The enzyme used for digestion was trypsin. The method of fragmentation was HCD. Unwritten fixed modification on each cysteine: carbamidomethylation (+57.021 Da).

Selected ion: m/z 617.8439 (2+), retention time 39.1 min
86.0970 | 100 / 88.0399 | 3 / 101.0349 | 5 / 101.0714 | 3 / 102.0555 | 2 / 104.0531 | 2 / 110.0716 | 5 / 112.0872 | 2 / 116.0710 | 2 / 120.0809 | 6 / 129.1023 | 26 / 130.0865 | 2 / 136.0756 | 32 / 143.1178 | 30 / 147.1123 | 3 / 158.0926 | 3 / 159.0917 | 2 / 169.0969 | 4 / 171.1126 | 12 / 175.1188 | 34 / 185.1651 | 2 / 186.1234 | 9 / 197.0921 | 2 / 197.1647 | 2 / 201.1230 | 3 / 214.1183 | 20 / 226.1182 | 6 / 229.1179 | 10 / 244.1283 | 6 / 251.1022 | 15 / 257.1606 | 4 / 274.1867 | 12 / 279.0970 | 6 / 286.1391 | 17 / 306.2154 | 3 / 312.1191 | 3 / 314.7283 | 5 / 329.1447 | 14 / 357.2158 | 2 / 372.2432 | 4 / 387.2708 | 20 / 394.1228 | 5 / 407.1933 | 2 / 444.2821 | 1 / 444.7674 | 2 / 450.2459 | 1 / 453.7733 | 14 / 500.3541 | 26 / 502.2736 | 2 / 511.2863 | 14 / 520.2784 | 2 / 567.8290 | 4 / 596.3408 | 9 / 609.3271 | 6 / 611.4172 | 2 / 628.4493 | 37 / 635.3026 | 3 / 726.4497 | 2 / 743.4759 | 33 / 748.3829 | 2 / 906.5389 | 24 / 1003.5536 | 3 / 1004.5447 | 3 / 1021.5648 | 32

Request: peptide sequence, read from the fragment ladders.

Neutral precursor mass: 1233.673 Da, from m/z 617.8439 at charge 2+.

y ions read from the C-terminal end; the starting point is water plus a proton (19.018):
y1 175.1188: +156.1010 = R
y2 274.1867: +99.0679 = V
y3 387.2708: +113.0841 = L/I
y4 500.3541: +113.0833 = L/I
y5 628.4493: +128.0952 = K
y6 743.4759: +115.0266 = D
y7 906.5389: +163.0630 = Y
y8 1021.5648: +115.0259 = D
From the last y ion to the whole peptide (MH+): 213.12 = a gap (could be G + R, or N + V, in either order)

b ladder (N-terminus first), start = proton (1.007):
b1 101.0349: +100.0276 = G with the terminal +43.01
b2 214.1183: +113.0834 = L/I
b3 329.1447: +115.0264 = D

matched_peptide = [Carbamyl]-GIDYDKLIVR; calculated_mass = 1233.672 Da. The mass differences alone cannot distinguish L from I.

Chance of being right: 0.99
Fragment ions: 86.10 [Imm-L/I], 88.04 [Imm-D], 101.03 [b1+], 112.09 [Imm-R-NH3], 136.08 [Imm-Y], 158.09 [y1-NH3+], 175.12 [y1+], 186.12 [a2+], 201.12 [internal ID-CO], 214.12 [b2+], 229.12 [internal ID], 244.13 [internal DK], 251.10 [internal DY-CO], 257.16 [y2-NH3+], 274.19 [y2+], 279.10 [internal DY], 306.22 [y5-NH3++], 314.73 [y5++], 329.14 [b3+], 372.24 [y6++], 387.27 [y3+], 394.12 [internal DYD], 407.19 [internal YDK], 444.77 [y7-H2O++], 453.77 [y7++], 500.35 [y4+], 511.29 [y8++], 520.28 [internal YDKL], 567.83 [y9++], 609.33 [precursor-NH3++], 611.42 [y5-NH3+], 628.45 [y5+], 726.45 [y6-NH3+], 743.48 [y6+], 906.54 [y7+], 1003.55 [y8-H2O+], 1004.54 [y8-NH3+], 1021.56 [y8+]